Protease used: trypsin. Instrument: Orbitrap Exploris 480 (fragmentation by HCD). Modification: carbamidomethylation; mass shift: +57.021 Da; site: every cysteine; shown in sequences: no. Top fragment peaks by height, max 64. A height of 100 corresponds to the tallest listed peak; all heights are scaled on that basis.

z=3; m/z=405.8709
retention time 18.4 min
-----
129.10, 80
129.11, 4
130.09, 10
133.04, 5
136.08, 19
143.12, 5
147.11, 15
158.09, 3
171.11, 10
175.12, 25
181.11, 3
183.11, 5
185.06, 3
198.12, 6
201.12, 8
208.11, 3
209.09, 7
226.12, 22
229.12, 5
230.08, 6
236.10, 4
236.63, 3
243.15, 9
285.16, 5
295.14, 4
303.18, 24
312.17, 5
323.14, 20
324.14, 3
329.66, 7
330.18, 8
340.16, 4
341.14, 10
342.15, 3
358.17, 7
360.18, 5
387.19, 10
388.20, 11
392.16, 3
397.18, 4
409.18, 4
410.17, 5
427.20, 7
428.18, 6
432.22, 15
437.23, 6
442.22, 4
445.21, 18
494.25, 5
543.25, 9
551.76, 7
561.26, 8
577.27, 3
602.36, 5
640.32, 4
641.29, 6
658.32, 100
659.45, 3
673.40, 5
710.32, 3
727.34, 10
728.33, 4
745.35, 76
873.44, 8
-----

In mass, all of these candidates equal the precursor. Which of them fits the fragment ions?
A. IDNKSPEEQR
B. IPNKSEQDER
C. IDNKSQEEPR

A
Matched b and y ions by option: 12 for A, 2 for B and 9 for C.

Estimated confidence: 0.99
Peaks accounted for: 129.11 [imm R]; 158.09 [y1-NH3]; 175.12 [y1]; 201.12 [a2]; 229.12 [b2]; 230.08 [int. DN]; 243.15 [int. NK]; 303.18 [y2]; 312.17 [int. NKS-H2O]; 329.66 [y5++]; 330.18 [int. NKS]; 358.17 [int. DNK]; 432.22 [y3]; 437.23 [y7++]; 445.21 [int. DNKS]; 494.25 [y8++]; 543.25 [y4-H2O]; 551.76 [y9++]; 561.26 [y4]; 641.29 [y5-NH3]; 658.32 [y5]; 727.34 [y6-H2O]; 728.33 [y6-NH3]; 745.35 [y6]; 873.44 [y7]